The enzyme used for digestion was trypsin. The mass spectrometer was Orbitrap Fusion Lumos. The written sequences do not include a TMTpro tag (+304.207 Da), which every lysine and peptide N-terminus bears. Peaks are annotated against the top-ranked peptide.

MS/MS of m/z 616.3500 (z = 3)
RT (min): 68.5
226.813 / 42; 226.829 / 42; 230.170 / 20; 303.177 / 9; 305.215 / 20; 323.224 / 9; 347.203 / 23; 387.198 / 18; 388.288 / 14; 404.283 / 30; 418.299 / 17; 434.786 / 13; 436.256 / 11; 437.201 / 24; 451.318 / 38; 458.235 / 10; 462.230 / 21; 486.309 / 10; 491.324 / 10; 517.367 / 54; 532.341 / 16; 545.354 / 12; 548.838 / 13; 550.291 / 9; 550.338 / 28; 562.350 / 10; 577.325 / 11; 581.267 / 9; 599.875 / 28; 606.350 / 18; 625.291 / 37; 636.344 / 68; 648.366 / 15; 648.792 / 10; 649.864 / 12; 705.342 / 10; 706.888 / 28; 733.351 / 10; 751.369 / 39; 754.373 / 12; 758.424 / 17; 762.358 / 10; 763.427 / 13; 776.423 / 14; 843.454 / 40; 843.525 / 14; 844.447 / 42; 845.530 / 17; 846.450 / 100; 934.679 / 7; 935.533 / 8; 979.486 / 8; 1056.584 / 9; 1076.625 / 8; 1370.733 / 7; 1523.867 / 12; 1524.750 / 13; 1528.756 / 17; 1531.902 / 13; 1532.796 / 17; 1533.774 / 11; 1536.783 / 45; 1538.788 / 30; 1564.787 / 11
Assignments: whole tag = 305.215, b2 2+ = 434.786, b1 = 436.256, b3 2+ = 491.324, b4 2+ = 548.838, b5 2+ = 606.350, y5 = 636.344, b6 2+ = 649.864, b7 2+ = 706.888, y6-H2O = 733.351, y6 = 751.369, b8 2+ = 763.427, y8 = 979.486
Candidate peptides:
* MKLN[Deamidated]DSNLFR | confident
Calculated monoisotopic mass: 1846.0268 Da
Error: +0.7 ppm
Matched intensity: 20%
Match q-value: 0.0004
Precursor neutral mass: 1846.028 Da
Residues whose order the peaks leave open: F9-R10